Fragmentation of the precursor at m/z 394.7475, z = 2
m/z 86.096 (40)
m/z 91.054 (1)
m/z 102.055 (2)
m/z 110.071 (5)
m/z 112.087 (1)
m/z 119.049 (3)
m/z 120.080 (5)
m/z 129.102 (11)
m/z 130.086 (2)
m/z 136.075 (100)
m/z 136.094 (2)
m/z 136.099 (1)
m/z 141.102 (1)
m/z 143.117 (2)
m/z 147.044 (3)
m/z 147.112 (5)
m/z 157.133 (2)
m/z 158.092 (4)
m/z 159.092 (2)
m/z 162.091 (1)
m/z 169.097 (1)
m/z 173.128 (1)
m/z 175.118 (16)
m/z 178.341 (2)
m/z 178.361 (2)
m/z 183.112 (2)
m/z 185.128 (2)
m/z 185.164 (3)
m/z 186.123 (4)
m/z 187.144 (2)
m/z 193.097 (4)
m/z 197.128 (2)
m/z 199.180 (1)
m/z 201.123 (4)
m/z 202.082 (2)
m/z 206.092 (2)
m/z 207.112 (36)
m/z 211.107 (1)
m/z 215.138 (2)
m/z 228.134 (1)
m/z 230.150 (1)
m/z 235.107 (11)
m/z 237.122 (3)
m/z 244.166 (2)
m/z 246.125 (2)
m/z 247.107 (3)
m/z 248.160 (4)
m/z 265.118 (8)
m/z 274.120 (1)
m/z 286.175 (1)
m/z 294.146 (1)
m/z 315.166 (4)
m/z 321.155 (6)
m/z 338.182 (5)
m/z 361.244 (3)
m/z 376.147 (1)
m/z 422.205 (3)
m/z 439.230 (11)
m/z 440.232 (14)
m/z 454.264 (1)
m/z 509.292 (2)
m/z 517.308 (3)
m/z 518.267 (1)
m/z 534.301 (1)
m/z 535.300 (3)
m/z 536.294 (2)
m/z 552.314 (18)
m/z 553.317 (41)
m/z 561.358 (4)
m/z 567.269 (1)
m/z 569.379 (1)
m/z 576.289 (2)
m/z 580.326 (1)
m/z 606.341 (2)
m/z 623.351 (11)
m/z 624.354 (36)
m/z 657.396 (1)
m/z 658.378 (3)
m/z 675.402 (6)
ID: INSLLTK (outside chance, 35%); LNSLLTK (outside chance, 35%); ITVNITK (outside chance, 15%)
Precursor neutral mass: 787.480 Da
Annotated peaks (first sequence): 86.10 L/I immonium | 129.10 y1-H2O+ | 675.40 y6+ | 147.11 y1+ | 561.36 y5+ | 248.16 y2+ | 315.17 b3+ | 361.24 y3+ | 658.38 y6-NH3+ | 130.09 y1-NH3+ | 211.11 b2-NH3+ | 230.15 y2-H2O+ | 657.40 y6-H2O+ | 228.13 b2+

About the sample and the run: Sample organism: Arabidopsis thaliana. Experimental condition: material: whole seedlings; time: 11 days old. Protein cleavage by trypsin. Instrument and fragmentation method: Orbitrap Fusion Lumos, HCD.